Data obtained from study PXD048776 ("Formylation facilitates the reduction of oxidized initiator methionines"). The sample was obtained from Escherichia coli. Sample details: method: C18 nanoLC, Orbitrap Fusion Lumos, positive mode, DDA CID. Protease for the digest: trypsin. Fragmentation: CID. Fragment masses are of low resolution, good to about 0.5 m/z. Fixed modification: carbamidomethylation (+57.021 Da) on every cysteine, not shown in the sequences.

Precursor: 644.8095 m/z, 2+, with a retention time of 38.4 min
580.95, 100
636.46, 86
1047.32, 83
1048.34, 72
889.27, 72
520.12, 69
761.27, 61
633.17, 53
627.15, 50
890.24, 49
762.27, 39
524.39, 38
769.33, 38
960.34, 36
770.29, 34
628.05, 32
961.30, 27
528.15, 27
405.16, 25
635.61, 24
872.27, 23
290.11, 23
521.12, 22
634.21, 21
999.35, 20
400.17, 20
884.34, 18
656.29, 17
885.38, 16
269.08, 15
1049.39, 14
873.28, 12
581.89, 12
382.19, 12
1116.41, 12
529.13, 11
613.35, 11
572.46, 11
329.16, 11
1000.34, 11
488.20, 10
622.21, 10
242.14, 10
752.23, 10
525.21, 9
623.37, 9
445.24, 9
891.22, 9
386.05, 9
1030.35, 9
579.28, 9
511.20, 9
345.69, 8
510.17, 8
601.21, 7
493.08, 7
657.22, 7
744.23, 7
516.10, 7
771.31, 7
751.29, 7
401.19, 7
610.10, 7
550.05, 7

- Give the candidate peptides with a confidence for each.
  GAISAQQLDDDR (99%)

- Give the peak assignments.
  242.14 -> b3, 290.11 -> y2, 329.16 -> b4, 382.19 -> b5-H2O, 400.17 -> b5, 401.19 -> b5 M+1, 405.16 -> y3, 445.24 -> y7^2+, 510.17 -> b6-H2O, 511.20 -> b6-NH3, 520.12 -> y4, 521.12 -> y4 M+1, 524.39 -> y9^2+, 528.15 -> b6, 529.13 -> b6 M+1, 580.95 -> y10^2+, 633.17 -> y5, 634.21 -> y5 M+1, 635.61 -> precursor-H2O^2+, 656.29 -> b7, 657.22 -> b7 M+1, 744.23 -> y6-NH3, 751.29 -> b8-H2O, 752.23 -> b8-NH3, 761.27 -> y6, 762.27 -> y6 M+1, 769.33 -> b8, 872.27 -> y7-NH3, 873.28 -> y7-NH3 M+1, 884.34 -> b9, 889.27 -> y7, 890.24 -> y7 M+1, 960.34 -> y8, 961.30 -> y8 M+1, 999.35 -> b10, 1000.34 -> b10 M+1, 1030.35 -> y9-NH3, 1047.32 -> y9

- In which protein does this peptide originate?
  Uncharacterized protein YhiI (yhiI, P37626), residues 146 to 157.

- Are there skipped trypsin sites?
  No missed sites.

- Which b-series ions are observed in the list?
  b3, b4, b5, b6, b7, b8, b9 and b10.